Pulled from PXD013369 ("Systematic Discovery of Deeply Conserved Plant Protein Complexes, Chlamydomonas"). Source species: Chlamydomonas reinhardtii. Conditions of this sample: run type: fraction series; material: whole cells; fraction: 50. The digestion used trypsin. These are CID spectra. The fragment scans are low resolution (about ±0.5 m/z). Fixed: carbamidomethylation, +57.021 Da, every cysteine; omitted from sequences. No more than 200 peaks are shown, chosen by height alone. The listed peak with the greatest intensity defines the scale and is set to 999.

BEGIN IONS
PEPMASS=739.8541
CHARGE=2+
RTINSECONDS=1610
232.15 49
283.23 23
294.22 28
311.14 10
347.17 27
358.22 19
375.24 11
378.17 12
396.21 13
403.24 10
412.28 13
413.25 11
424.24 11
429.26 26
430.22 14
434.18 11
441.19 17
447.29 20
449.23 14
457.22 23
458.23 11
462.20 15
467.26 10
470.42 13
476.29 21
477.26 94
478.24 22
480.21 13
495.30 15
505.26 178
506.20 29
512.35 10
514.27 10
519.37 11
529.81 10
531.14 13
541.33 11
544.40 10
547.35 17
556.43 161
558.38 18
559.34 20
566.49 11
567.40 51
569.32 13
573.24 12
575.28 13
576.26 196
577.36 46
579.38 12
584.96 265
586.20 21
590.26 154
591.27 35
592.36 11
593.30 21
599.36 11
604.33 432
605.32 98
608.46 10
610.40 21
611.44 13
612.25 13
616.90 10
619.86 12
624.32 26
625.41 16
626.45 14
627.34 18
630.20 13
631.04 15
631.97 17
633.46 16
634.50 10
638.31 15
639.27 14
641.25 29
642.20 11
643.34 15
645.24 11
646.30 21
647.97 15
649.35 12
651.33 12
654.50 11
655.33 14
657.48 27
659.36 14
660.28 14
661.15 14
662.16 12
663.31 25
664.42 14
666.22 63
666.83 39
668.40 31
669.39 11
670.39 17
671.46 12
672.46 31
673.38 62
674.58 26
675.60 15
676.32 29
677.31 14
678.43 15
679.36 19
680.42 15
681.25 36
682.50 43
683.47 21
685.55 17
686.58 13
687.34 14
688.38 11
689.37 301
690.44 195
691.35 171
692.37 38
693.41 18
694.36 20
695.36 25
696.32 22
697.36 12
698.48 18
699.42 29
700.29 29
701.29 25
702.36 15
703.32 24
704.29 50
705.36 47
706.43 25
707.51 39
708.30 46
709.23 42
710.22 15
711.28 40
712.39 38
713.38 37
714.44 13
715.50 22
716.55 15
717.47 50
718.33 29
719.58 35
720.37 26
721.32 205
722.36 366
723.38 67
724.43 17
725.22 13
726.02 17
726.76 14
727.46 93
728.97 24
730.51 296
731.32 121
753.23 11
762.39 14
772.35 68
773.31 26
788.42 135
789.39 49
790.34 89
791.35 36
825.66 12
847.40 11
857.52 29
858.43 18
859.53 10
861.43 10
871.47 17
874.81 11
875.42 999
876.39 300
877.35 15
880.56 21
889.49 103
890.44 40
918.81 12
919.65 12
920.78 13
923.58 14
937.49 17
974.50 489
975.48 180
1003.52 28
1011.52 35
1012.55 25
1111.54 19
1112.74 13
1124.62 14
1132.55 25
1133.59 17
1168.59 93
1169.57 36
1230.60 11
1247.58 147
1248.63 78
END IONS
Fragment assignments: y2 232.15 | y3 347.17 | y4 476.29 | y5 590.26 | y6 689.37 | y7 788.42 | y8 875.42 | y9 974.50 | y10 2+ 556.43 | y11 1168.59 | y11 2+ 584.96 | b4 505.26 | b5 604.33 | b6 691.35 | b7 790.34 | b8 889.49 | b9 1003.52 | b10 1132.55 | b11 1247.58 | y8-H2O 857.52 | b6-H2O 673.38 | b7-H2O 772.35 | a2 283.23 | a4 477.26 | a6 663.31 | b4 iso1 506.20 | y5 iso1 591.27 | b5 iso1 605.32 | b6 iso1 692.37 | b7-H2O iso1 773.31 | y7 iso1 789.39 | b7 iso1 791.35 | y8-H2O iso1 858.43 | y8 iso1 876.39 | b8 iso1 890.44 | y9 iso1 975.48 | b10 iso1 1133.59 | y11 iso1 1169.57 | b11 iso1 1248.63
Peptide candidates:
* FYGHVSVVNEDGR (confidence 99%)
Formula: C65H95N19O21
Error: -0.9 ppm
Share of listed intensity explained: 54%
Backbone bonds with an ion: 10 of 12
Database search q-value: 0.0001